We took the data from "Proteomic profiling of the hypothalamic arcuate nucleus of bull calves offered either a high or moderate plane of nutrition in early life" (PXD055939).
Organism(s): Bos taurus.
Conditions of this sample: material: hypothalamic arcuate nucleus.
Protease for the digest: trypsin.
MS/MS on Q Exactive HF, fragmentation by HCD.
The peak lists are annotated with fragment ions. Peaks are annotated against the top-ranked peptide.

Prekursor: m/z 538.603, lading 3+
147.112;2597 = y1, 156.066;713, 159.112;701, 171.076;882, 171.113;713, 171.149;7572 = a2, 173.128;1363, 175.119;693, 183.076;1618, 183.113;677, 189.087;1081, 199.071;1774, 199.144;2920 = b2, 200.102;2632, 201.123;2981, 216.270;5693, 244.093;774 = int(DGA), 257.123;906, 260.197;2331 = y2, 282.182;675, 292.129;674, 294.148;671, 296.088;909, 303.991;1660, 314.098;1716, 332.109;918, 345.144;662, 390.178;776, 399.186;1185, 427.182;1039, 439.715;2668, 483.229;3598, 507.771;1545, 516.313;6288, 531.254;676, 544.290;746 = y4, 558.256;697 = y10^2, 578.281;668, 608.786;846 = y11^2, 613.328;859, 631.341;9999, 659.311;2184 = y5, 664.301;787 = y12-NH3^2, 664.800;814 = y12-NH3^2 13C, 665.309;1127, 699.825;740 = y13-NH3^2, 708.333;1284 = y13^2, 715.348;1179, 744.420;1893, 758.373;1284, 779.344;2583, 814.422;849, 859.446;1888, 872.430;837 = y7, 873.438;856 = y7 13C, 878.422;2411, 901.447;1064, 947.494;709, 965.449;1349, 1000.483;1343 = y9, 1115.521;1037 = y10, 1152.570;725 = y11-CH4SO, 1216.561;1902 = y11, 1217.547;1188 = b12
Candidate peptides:
* VVAQTDGANVDM(+15.99)HLK	secure, 99%
Modifications: oxidation on M12
Matched intensity: 30%
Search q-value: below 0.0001
Protein match: Gap junction alpha-1 protein (GJA1, P18246)
Protein positions: 115-129
Organism: Bos taurus